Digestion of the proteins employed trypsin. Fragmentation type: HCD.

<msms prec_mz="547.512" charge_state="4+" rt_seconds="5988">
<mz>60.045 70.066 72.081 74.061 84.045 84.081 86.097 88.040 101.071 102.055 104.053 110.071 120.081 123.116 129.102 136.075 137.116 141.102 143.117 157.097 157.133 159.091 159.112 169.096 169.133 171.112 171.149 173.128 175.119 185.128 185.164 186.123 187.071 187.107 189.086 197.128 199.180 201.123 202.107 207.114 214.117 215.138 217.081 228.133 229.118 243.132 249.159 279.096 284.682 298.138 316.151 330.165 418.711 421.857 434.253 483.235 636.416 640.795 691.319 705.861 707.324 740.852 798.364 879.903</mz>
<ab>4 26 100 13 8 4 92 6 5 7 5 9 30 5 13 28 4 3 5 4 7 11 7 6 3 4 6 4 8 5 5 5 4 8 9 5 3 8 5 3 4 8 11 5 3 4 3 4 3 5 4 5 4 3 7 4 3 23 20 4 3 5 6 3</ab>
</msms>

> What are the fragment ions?
72.08: imm V
86.10: imm L/I
136.08: imm Y
640.80: y9++
691.32: y10++
74.06: imm T
217.08: int SE
159.09: imm W
189.09: int SE-CO
187.11: b2
84.05: imm E-H2O
215.14: int EL-CO
201.12: int VT
175.12: y1
102.06: imm E
434.25: y3
159.11: a2
798.36: y12++
88.04: imm D
169.10: b2-H2O
740.85: y11++
298.14: b3-H2O
330.17: int SEL
104.05: imm M
279.10: int YD
60.05: imm S
483.24: y7++
243.13: int EL
418.71: y6++
84.08: imm K-NH3
316.15: b3
173.13: int VT-CO
707.32: b6
879.90: y13++

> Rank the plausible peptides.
{"VSELYDVTWEEMRDKMR": "very high, 99%"}

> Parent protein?
ER membrane protein complex subunit 2 (EMC2, Q15006), residues 4 to 20.

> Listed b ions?
b2, b3 and b6.

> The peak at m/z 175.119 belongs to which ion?
The m/z 175.119 peak is y1, meaning the last residue (R), charge 1+.